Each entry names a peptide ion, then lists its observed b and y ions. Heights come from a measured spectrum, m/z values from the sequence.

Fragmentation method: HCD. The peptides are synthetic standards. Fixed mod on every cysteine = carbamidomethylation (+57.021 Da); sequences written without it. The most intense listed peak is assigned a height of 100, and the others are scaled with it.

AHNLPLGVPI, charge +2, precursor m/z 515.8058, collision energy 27
- 132.1019=1 y1
- 209.1033=2 b2
- 229.1547=100 y2
- 323.1462=4 b3
- 328.2231=1 y3
- 352.1979=1 b7 2+
- 385.2445=3 y4
- 401.7321=1 b8 2+
- 436.2303=11 b4
- 498.3286=1 y5
- 533.2831=1 b5
- 595.3813=1 y6
- 646.3671=1 b6
- 703.3886=8 b7
- 802.4570=50 b8
- 899.5098=1 b9

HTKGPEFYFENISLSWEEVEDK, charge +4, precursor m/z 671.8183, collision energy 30
- 147.1128=26 y1
- 239.1139=6 b2
- 262.1397=18 y2
- 399.2007=8 b7 2+
- 467.7113=8 y7 2+
- 480.7323=10 b8 2+
- 490.2508=20 y4
- 517.5806=18 b13 3+
- 554.2665=33 b9 2+
- 555.2753=5 b14 3+
- 618.7878=43 b10 2+
- 619.2933=45 y5
- 650.3256=11 b6
- 675.8093=100 b11 2+
- 732.3409=21 b18 3+
- 732.3513=21 b12 2+
- 748.3359=54 y6
- 775.8674=21 b13 2+
- 797.3940=8 b7
- 934.4153=40 y7
- 960.4574=7 b8
- 1021.4473=66 y8
- 1134.5314=24 y9
- 1221.5634=18 y10

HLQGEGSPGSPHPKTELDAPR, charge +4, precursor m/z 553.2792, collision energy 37
- 172.1080=1 y3 2+
- 175.1190=12 y1
- 218.6188=1 b4 2+
- 251.1503=61 b2
- 272.1717=14 y2
- 283.1401=11 b5 2+
- 311.6508=3 b6 2+
- 343.2088=96 y3
- 355.1668=2 b7 2+
- 379.2088=15 b3
- 388.5438=1 y10 3+
- 420.8947=3 y11 3+
- 436.2303=35 b4
- 449.9054=2 y12 3+
- 458.2358=27 y4
- 465.2562=5 y8 2+
- 501.2634=39 y14 3+
- 513.7825=40 y9 2+
- 547.2656=5 b16 3+
- 549.2812=2 y16 3+
- 565.2729=30 b5
- 571.3198=21 y5
- 582.3120=21 y10 2+
- 622.2944=62 b6
- 623.3026=18 b18 3+
- 630.8384=29 y11 2+
- 674.3544=8 y12 2+
- 700.3624=12 y6
- 702.8651=48 y13 2+
- 709.3264=31 b7
- 751.3915=94 y14 2+
- 794.9075=3 y15 2+
- 801.4101=36 y7
- 823.4183=5 y16 2+
- 863.4006=4 b9
- 929.5051=9 y8
- 1026.5579=100 y9
- 1163.6167=6 y10
- 1260.6696=3 y11

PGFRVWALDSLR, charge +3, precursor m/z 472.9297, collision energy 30
- 155.0815=4 b2
- 175.1190=7 y1
- 188.1212=1 y3 2+
- 229.6292=3 b4 2+
- 245.6346=1 y4 2+
- 279.1634=2 b5 2+
- 288.2030=2 y2
- 302.1767=2 y5 2+
- 372.2030=9 b6 2+
- 375.2350=23 y3
- 407.7216=14 b7 2+
- 430.7349=1 y7 2+
- 458.2510=3 b4
- 464.2636=2 b8 2+
- 490.2620=31 y4
- 521.7771=4 b9 2+
- 557.3195=4 b5
- 558.3196=4 y9 2+
- 565.2931=1 b10 2+
- 603.3461=19 y5
- 631.8538=17 y10 2+
- 660.3646=100 y11 2+
- 674.3832=14 y6
- 743.3987=4 b6
- 814.4359=10 b7
- 860.4625=2 y7
- 927.5200=1 b8
- 959.5309=1 y8
- 1042.5469=1 b9
- 1129.5789=1 b10

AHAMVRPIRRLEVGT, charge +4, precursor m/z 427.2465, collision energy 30
- 120.0655=7 y1
- 177.0870=1 y2
- 209.1033=26 b2
- 276.1554=1 y3
- 280.1404=2 b3
- 396.9013=1 b10 3+
- 411.1809=1 b4
- 415.7458=1 y7 2+
- 432.6017=1 y11 3+
- 434.5960=1 b11 3+
- 476.2819=4 y12 3+
- 477.6102=4 b12 3+
- 499.9609=100 y13 3+
- 510.6330=1 b13 3+
- 520.8142=5 y9 2+
- 529.6402=4 b14 3+
- 545.6472=37 y14 3+
- 648.3989=1 y11 2+
- 713.9192=1 y12 2+
- 749.4377=2 y13 2+

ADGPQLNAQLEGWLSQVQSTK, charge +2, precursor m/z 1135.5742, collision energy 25
- 147.1128=7 y1
- 248.1605=14 y2
- 335.1925=49 y3
- 463.2511=67 y4
- 469.2041=28 b5
- 562.3195=40 y5
- 582.2882=67 b6
- 690.3781=23 y6
- 696.3311=17 b7
- 767.3682=37 b8
- 777.4101=100 y7
- 890.4942=63 y8
- 895.4268=30 b9
- 1008.5109=37 b10
- 1014.0314=32 y18 2+
- 1042.5422=47 y19 2+
- 1076.5735=23 y9
- 1133.5950=96 y10
- 1137.5535=36 b11
- 1194.5750=11 b12
- 1262.6376=67 y11
- 1375.7216=61 y12
- 1380.6543=21 b13
- 1493.7383=22 b14
- 1503.7802=41 y13
- 1574.8173=43 y14
- 1688.8602=45 y15
- 1807.8973=8 b17

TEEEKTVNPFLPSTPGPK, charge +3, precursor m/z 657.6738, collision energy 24
- 147.1128=2 y1
- 231.0975=11 b2
- 244.1656=1 y2
- 342.1898=25 y7 2+
- 360.1401=2 b3
- 398.2398=4 y4
- 398.7318=3 y8 2+
- 466.2220=7 b8 2+
- 489.1827=1 b4
- 499.2875=1 y5
- 514.7484=29 b9 2+
- 520.7924=10 y10 2+
- 586.3195=3 y6
- 588.2826=13 b10 2+
- 617.2777=1 b5
- 644.8246=5 b11 2+
- 683.3723=100 y7
- 796.4564=23 y8
- 817.3938=3 b7
- 870.9620=9 y16 2+
- 931.4367=20 b8
- 943.5247=2 y9
- 1040.5775=4 y10
- 1175.5579=6 b10
- 1288.6420=3 b11

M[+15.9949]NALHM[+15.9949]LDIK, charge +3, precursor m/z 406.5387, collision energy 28
- 147.1128=36 y1
- 260.1969=100 y2
- 262.0856=8 b2
- 292.1365=4 b5 2+
- 333.1227=5 b3
- 365.6542=2 b6 2+
- 375.2238=7 y3
- 386.7047=19 y6 2+
- 443.2468=12 y7 2+
- 478.7653=13 y8 2+
- 479.7097=5 b8 2+
- 488.3079=7 y4
- 535.7868=5 y9 2+
- 583.2657=2 b5
- 635.3433=10 y5
- 772.4022=6 y6

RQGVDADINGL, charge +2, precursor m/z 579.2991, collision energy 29
- 132.1019=7 y1
- 189.1234=21 y2
- 278.6455=1 b5 2+
- 303.1663=12 y3
- 314.1641=2 b6 2+
- 342.1884=1 b3
- 371.6776=7 b7 2+
- 416.2504=1 y4
- 428.2196=3 b8 2+
- 441.2568=9 b4
- 485.2411=2 b9 2+
- 513.7518=17 b10 2+
- 556.2838=14 b5
- 627.3209=11 b6
- 742.3478=100 b7
- 855.4319=36 b8
- 969.4749=19 b9
- 1026.4963=8 b10

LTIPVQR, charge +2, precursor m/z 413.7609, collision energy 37
- 175.1190=45 y1
- 215.1390=14 b2
- 250.1530=16 y4 2+
- 303.1775=9 y2
- 357.2189=4 y6 2+
- 402.2459=11 y3
- 499.2987=100 y4
- 612.3828=19 y5
- 713.4304=21 y6

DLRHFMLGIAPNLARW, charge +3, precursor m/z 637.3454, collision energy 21
- 205.0972=20 y1
- 229.1183=6 b2
- 378.7112=27 y6 2+
- 400.6972=11 b6 2+
- 414.2298=17 y7 2+
- 457.2393=19 b7 2+
- 470.7718=4 y8 2+
- 485.7500=32 b8 2+
- 499.2825=7 y9 2+
- 542.2921=47 b9 2+
- 577.8106=100 b10 2+
- 756.4152=67 y6
- 827.4523=24 y7
- 997.5578=14 y9
- 1083.5768=5 b9
- 1154.6139=11 b10

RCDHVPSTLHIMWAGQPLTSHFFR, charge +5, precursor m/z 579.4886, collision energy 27
- 175.1190=6 y1
- 285.1161=70 b4 2+
- 303.6610=5 y4 2+
- 322.1874=4 y2
- 334.6503=59 b5 2+
- 347.1770=5 y5 2+
- 397.7008=4 y6 2+
- 401.8611=20 b10 3+
- 432.1660=8 b3
- 439.5558=15 b11 3+
- 469.2558=7 y3
- 483.2360=6 b12 3+
- 502.7693=55 y8 2+
- 533.7585=7 b9 2+
- 545.2624=4 b13 3+
- 564.2889=4 y14 3+
- 568.9414=6 b14 3+
- 569.2249=100 b4
- 587.9486=11 b15 3+
- 595.3093=16 y10 2+
- 602.2880=29 b10 2+
- 606.3147=10 y4
- 630.6348=10 b16 3+
- 630.8278=13 y11 2+
- 658.8300=7 b11 2+
- 668.2933=31 b5
- 681.3525=4 y17 3+
- 693.3467=18 y5
- 710.3632=4 y18 3+
- 723.8675=27 y12 2+
- 734.3629=4 b19 3+
- 742.7141=66 y19 3+
- 789.3878=19 y13 2+
- 794.3944=34 y6
- 852.9085=3 b14 2+
- 881.4193=4 b15 2+
- 907.4785=6 y7
- 914.4592=5 y15 2+
- 1004.5312=39 y8
- 1066.5099=4 b9
- 1189.6113=3 y10

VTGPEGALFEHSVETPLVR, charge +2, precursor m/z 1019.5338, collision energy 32
- 175.1190=45 y1
- 201.1234=5 b2
- 484.2402=8 b5
- 484.3242=42 y4
- 519.2905=6 y9 2+
- 585.3719=45 y5
- 612.2988=18 b7
- 613.2960=6 b12 2+
- 657.3461=5 y11 2+
- 713.8881=10 y12 2+
- 714.4145=38 y6
- 725.3828=16 b8
- 749.4066=6 y13 2+
- 777.9174=23 y14 2+
- 813.4828=29 y7
- 872.4512=11 b9
- 890.9650=43 y16 2+
- 900.5149=79 y8
- 919.4758=91 y17 2+
- 969.9996=45 y18 2+
- 1001.4938=14 b10
- 1037.5739=100 y9
- 1138.5527=12 b11
- 1166.6165=75 y10
- 1225.5848=8 b12
- 1313.6848=84 y11
- 1426.7689=56 y12
- 1453.6958=7 b14
- 1497.8060=10 y13
- 1554.8275=25 y14